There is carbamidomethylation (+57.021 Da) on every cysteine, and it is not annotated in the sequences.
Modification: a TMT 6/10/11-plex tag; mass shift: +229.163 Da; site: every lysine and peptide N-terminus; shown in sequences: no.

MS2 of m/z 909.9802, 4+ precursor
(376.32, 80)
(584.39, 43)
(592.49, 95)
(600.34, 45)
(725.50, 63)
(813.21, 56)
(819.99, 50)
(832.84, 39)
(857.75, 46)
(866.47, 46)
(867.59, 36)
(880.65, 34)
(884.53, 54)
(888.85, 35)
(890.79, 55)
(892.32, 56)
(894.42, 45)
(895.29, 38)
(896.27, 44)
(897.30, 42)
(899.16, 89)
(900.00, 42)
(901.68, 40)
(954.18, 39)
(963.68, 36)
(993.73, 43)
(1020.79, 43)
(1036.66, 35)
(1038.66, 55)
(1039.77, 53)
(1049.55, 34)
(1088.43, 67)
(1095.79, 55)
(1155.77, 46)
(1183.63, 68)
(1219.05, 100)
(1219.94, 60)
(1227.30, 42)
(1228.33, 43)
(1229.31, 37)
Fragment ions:
376.32 y_1
892.32 y_5
1049.55 y_26³⁺
1036.66 b_8
Candidate: FDGILGM[Oxidation]GYPHISVNNVLPVFDNLM[Oxidation]QQK
Confidence: 0.80
Competing matches: none close

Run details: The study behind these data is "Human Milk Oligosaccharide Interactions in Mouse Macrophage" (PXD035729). Species: Mus musculus. Sample conditions: strain: RAW 264.7; material: macrophage cells; extract: streptavidin enrichment of probe-crosslinked proteins. Digestion of the proteins employed trypsin. Peptides were fragmented with CID. Fragments were measured at unit resolution, so match them within 0.5 m/z.